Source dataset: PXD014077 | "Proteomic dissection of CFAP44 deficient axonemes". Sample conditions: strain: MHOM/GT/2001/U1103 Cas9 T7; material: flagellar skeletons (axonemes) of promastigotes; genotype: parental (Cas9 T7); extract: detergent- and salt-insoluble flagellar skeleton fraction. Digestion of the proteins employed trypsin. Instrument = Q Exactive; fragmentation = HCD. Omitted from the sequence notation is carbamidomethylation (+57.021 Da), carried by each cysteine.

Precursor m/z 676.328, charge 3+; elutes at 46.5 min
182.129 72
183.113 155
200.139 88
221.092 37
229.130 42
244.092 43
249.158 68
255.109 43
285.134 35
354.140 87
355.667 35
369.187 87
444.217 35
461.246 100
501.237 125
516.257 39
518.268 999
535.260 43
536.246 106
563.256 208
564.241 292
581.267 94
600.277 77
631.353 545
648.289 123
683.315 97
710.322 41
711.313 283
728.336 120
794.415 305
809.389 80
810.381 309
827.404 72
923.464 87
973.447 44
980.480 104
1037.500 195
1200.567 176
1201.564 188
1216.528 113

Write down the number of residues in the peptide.
The peptide is 18 residues long.

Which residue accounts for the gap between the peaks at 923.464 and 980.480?
Gap 57.016: glycine (G), residue mass 57.021.

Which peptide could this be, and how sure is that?
QVDTHFVYGGEYLGNTAR
Confidence in the match: almost certain
Competing matches: none

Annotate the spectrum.
mz,ion
200.139,a2
221.092,internal YG
229.130,y2-NH3
244.092,internal GGE
285.134,internal HF
354.140,internal DTH
355.667,b6-H2O^2+
461.246,y4
501.237,y5-NH3
518.268,y5
563.256,b5-H2O
564.241,b5-NH3
581.267,b5
631.353,y6
710.322,b6-H2O
711.313,b6-NH3
728.336,b6
794.415,y7
809.389,b7-H2O
810.381,b7-NH3
827.404,b7
923.464,y8
973.447,b8-NH3
980.480,y9
1037.500,y10
1200.567,y11
1201.564,y11 iso1
1216.528,b11-NH3

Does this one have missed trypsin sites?
No missed sites.

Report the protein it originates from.
Dynein heavy chain (LMXM_28_0610, E9AZM2), residues 1446 to 1463.